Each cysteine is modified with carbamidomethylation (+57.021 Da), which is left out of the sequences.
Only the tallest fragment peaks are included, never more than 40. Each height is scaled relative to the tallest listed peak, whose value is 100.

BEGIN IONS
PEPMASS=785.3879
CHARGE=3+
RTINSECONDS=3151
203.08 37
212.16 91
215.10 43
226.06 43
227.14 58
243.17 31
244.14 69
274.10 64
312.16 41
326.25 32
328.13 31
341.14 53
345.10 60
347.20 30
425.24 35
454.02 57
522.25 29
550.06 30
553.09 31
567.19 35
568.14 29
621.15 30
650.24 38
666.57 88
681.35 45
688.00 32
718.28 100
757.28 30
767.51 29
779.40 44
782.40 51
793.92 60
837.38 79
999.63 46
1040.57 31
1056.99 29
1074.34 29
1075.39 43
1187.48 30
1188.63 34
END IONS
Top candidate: MAPNNQLVIWLDYDKGDSFK
P(correct): 90%
Mods: none | Calculated monoisotopic mass: 2353.1413 Da | Bond coverage: 6 of 19 | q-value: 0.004 | Neutral mass: 2353.142 Da | Residues the ladder does not order: M1-A2, P3-Q6, L7-W10, D12-D14, G16-K20
Identified fragments: 718.28 y18+++, 837.38 b14++, 681.35 y6, 203.08 b2, 567.19 y14+++, 553.09 y5, 1187.48 y10, 1074.34 y9

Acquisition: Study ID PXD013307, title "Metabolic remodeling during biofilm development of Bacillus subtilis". Sample from Bacillus subtilis subsp. subtilis NCIB 3610 = ATCC 6051 = DSM 10. Sample conditions: strain: NCIB 3610; material: pellicle biofilm cells; time: 32 h. The enzyme used for digestion was trypsin. Fragmentation was done with HCD. Fragment masses are of low resolution, good to about 0.5 m/z.